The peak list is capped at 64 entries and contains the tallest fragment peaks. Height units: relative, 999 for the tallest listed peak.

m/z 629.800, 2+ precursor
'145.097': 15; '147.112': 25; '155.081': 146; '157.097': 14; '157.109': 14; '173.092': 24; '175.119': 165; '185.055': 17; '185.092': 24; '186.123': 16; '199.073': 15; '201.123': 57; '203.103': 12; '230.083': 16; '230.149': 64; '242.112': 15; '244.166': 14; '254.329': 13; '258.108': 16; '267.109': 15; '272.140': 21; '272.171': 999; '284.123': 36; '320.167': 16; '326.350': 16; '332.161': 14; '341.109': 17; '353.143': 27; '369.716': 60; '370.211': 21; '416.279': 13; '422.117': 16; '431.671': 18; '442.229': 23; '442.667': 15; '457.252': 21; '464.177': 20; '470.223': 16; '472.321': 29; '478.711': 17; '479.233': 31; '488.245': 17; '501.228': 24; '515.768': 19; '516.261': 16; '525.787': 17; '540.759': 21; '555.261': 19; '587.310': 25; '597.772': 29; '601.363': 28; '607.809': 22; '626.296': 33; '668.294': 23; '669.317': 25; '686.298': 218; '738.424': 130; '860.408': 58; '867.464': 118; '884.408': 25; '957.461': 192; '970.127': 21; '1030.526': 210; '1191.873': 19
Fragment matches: 175.119 y1 +R; 272.171 y2 +P; 488.245 y4 +TD; 587.310 y5 +V; 860.408 y8 +GSE; 957.461 y9 +P; 479.233 y9++; 173.092 b2 +AT; 157.109 y1-H2O; 155.081 b2-H2O; 284.123 b3-H2O; 145.097 a2; 201.123 internal-VT; 242.112 internal-PGS; 470.223 internal-PGSEV
Peptide call: ATEPGSEVTDPR, probability 0.99
Chemical formula: C51H83N15O22; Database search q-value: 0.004; Taxon: Rattus norvegicus; Order not fixed by the main ion series: A1-T2, G5-E7, T9-D10
Apparently also in the isolation window: TKYEHELALR, 2+, precursor 630.34. Ions: 230.149 b2; 472.321 y4; 601.363 y5; 738.424 y6; 867.464 y7; 1030.526 y8

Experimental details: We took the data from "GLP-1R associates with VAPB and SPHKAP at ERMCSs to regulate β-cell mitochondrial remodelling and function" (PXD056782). The biological material was derived from Rattus norvegicus. The sample: material: beta cell line (insulinoma cells); extract: anti-FLAG co-immunoprecipitate, on-bead tryptic digest. Proteins were cut into peptides with trypsin. Spectra were acquired by HCD fragmentation; the instrument was Q Exactive.